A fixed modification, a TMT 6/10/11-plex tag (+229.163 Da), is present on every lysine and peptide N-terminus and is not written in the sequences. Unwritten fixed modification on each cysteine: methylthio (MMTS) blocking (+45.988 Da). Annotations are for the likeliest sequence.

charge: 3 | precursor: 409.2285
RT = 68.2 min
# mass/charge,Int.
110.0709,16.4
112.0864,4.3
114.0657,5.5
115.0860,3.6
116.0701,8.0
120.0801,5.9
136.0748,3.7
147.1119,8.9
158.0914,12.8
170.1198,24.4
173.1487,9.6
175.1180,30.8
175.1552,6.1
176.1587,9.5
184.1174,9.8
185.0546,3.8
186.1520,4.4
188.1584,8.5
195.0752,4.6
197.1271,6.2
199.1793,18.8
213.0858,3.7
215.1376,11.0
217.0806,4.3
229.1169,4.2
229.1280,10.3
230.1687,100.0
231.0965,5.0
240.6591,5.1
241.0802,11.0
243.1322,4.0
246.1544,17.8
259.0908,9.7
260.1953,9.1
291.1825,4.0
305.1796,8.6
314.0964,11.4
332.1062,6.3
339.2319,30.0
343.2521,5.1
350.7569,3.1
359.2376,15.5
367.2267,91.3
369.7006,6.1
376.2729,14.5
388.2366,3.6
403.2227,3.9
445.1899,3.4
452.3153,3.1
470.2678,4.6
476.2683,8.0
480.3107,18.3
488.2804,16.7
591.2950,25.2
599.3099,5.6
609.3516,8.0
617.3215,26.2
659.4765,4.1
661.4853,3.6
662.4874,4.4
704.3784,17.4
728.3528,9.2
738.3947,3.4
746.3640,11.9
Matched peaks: y1 +R = 175.1180; y2 +A = 246.1544; y3 +I = 359.2376; y4 +E = 488.2804; y5 +E = 617.3215; y6 +E = 746.3640; b1 +H = 367.2267; b1 2+ = 184.1174; b2 +L = 480.3107; b2 2+ = 240.6591; b3 +E = 609.3516; b3 2+ = 305.1796; b4 +E = 738.3947; b4 2+ = 369.7006; y1-NH3 = 158.0914; y2-NH3 = 229.1280; y4-H2O = 470.2678; y5-H2O = 599.3099; y6-H2O = 728.3528; a1 = 339.2319; a2 = 452.3153; p-H2O 3+ = 403.2227; int. LE-CO = 215.1376; int. EE-CO = 231.0965; int. EE-H2O = 241.0802; int. LE = 243.1322; int. EE = 259.0908; immonium H = 110.0709; immonium R-NH3 = 112.0864; whole tag = 230.1687
Candidate: HLEEEIAR (secure, 99%)
Mods: only the fixed ones | Molecular formula: C50[13C]4H89N14[15N]O17 | Precursor mass error: -2.3 ppm | Neutral mass: 1224.664 Da

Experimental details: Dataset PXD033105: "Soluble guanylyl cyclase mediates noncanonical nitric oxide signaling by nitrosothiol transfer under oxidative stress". The study's record names Mus musculus and Rattus norvegicus. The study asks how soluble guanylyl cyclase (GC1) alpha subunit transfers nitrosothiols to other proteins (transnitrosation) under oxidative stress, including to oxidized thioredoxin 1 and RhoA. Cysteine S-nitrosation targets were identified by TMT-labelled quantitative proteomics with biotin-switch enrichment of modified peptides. The enzyme used for digestion was trypsin. Instrument | Q Exactive HF.